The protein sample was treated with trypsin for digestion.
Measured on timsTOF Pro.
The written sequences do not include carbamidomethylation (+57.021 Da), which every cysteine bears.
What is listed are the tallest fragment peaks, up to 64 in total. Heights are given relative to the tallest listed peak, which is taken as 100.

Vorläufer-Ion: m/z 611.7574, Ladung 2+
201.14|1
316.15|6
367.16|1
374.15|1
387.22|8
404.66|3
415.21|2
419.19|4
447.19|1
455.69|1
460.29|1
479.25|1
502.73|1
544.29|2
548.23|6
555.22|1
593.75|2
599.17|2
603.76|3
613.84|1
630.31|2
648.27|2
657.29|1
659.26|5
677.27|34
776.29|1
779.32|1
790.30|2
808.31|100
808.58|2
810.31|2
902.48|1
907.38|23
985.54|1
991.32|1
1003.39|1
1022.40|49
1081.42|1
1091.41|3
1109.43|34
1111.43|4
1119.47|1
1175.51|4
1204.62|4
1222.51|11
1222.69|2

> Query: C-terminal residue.
Arginine, written R.

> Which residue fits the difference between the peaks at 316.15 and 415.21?
Gap 99.06: valine (V), residue mass 99.07.

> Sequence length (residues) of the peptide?
Residues: 10.

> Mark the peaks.
419.19 [y3] | 548.23 [y4] | 677.27 [y5] | 808.31 [y6] | 404.66 [y6++] | 907.38 [y7] | 1022.40 [y8] | 1109.43 [y9] | 555.22 [y9++] | 316.15 [b3] | 415.21 [b4] | 659.26 [y5-H2O] | 790.30 [y6-H2O] | 1091.41 [y9-H2O] | 657.29 [b6-H2O] | 387.22 [a4] | 1222.51 [precursor]

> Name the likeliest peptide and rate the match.
- LSDVMEEDER: secure, 99%